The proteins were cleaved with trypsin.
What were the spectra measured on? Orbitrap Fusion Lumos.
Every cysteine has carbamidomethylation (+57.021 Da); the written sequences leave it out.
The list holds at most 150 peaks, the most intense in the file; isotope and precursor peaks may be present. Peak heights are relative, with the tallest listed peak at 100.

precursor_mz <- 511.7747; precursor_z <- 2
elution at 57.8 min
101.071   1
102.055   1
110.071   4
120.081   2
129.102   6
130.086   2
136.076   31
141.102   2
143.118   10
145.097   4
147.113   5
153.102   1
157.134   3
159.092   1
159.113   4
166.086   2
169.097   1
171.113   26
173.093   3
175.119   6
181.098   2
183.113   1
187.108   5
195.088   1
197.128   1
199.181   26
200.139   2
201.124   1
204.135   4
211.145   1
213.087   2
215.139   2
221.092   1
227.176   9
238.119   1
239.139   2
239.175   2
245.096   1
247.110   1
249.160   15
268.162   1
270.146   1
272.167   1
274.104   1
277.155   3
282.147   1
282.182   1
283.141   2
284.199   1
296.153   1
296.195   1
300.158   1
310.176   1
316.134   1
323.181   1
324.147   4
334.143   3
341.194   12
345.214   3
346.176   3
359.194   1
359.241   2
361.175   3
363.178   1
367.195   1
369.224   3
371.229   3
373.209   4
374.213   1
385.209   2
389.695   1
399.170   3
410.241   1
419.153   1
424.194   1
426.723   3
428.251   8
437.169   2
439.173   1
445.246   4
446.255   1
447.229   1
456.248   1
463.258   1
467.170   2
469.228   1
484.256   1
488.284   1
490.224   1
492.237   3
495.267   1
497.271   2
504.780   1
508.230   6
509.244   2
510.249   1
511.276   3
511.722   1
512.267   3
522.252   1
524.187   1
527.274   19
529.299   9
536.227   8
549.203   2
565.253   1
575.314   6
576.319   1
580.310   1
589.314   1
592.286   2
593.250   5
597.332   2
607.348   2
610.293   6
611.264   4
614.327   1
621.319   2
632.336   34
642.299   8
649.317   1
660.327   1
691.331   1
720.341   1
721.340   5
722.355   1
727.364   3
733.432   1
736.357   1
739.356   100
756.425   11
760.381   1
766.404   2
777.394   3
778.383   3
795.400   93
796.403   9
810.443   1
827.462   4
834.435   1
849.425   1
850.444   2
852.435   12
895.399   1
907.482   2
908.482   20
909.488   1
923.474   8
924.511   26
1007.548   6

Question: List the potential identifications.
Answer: VALPDWHGK, probability 0.99

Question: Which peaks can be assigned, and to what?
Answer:
  147.113 y(1) +K
  204.135 y(2) +G
  341.194 y(3) +H
  527.274 y(4) +W
  642.299 y(5) +D
  739.356 y(6) +P
  852.435 y(7) +L
  426.723 y(7)^2+
  923.474 y(8) +A
  171.113 b(2) +VA
  284.199 b(3) +L
  129.102 y(1)-18
  130.086 y(1)-17
  187.108 y(2)-17
  323.181 y(3)-18
  721.340 y(6)-18
  361.175 y(6)-18^2+
  834.435 y(7)-18
  153.102 b(2)-18
  143.118 a(2)
  282.182 internal-ALP
  439.173 internal-DWH
  536.227 internal-PDWH
  593.250 internal-PDWHG
  110.071 Imm-H
  159.092 Imm-W

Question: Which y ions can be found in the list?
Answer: y1, y2, y3, y4, y5, y6, y7 and y8.